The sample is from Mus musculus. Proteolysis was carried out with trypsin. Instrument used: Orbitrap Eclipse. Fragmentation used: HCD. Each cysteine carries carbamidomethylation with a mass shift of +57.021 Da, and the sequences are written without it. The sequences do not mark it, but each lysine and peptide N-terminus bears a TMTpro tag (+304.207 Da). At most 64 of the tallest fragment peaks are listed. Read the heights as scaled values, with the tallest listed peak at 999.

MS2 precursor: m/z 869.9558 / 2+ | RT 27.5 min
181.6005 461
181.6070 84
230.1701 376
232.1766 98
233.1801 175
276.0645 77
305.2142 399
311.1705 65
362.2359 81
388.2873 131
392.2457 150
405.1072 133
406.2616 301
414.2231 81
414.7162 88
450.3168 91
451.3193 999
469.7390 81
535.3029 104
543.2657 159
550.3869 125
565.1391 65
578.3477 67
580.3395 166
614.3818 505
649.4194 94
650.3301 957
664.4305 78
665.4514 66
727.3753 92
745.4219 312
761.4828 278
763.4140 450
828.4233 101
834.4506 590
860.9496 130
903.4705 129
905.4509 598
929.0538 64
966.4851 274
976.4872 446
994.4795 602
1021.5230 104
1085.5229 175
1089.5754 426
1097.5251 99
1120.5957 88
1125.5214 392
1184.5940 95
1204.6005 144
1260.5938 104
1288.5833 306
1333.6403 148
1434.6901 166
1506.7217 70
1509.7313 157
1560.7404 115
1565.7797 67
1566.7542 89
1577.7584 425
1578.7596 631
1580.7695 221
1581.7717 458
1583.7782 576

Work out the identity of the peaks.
{"intact tag": 305.2142, "b(1)": 406.2616, "y(1)": 451.3193, "b(2)": 535.3029, "y(2)": 614.3818, "b(3)": 650.3301, "y(3)": 745.4219, "b(4)": 763.4140, "b(5)": 834.4506, "parent-H2O²⁺": 860.9496, "y(4)": 905.4509, "a(6)": 966.4851, "y(5)": 976.4872, "b(6)": 994.4795, "y(6)": 1089.5754, "a(7)": 1097.5251, "b(7)": 1125.5214, "y(7)": 1204.6005, "a(8)": 1260.5938, "b(8)": 1288.5833, "y(8)": 1333.6403}

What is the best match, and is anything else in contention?
TEDLACMYK (firm)

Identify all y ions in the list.
y1, y2, y3, y4, y5, y6, y7 and y8.

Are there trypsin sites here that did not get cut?
No, none.